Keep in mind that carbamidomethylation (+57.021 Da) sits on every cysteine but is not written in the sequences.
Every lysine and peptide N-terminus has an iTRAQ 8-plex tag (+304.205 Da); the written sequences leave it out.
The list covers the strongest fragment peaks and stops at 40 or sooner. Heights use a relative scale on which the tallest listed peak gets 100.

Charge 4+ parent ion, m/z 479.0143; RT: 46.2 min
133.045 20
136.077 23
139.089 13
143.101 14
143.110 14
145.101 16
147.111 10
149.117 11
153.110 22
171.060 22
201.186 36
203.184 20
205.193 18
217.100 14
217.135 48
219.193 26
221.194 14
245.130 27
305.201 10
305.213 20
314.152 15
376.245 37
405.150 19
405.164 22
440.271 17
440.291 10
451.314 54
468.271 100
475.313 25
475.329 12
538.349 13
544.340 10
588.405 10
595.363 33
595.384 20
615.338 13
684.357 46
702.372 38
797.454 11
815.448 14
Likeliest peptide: YFSLPFCVGSK (99%)
PTMs: only the fixed ones; Elemental formula: C76[13C]14H137N19[15N]2O22S; Calculated mass: 1912.0378 Da; Error: -5.1 ppm; Explained intensity: 40%; Protein: Transmembrane 9 superfamily member (TM9SF3, A0ABI7WYQ7); Location: 32-42; Organism: Felis catus; Measured neutral mass: 1912.028 Da
Ion assignments: y1 451.31, y2 538.35, y3 595.36, b1 468.27, b2 615.34, b3 702.37, b4 815.45, b3-H2O 684.36, b4-H2O 797.45, a1 440.27, immonium Y 136.08

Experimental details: Source organism: Felis catus. Recorded for this sample: time: 7 days post-infection. Digestion: trypsin. The peptides were measured on TripleTOF 5600.